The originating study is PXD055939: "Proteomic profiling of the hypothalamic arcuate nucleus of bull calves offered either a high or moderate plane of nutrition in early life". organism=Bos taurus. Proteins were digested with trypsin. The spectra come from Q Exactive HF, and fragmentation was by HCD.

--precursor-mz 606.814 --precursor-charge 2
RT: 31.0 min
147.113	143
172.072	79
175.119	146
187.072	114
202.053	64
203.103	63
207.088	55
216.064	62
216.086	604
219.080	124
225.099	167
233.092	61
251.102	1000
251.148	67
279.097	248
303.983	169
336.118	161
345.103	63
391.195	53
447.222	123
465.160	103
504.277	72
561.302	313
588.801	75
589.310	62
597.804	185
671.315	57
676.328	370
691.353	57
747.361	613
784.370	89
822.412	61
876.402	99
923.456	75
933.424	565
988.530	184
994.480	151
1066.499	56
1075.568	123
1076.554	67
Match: HSTIVLDANDK
Match probability: 0.90
Modifications: none
Intensity explained: 15%
Cleavages seen: 4 of 10
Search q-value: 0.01
Species: Bos taurus
Observed mass: 1211.613 Da
Order not fixed by the main ion series: T3-D7, A8-D10
Ion assignments: 147.11: y1; 207.09: b2-H2O; 225.10: b2; 447.22: y4; 597.80: parent-H2O^2; 988.53: y9; 1066.50: b10; 1075.57: y10
Probably co-isolated: DYGEADGLSER/2 at m/z 606.26, with 175.12: y1; 279.10: b2; 336.12: b3; 391.20: y3; 465.16: b4; 504.28: y4; 561.30: y5; 676.33: y6; 747.36: y7; 876.40: y8; 933.42: y9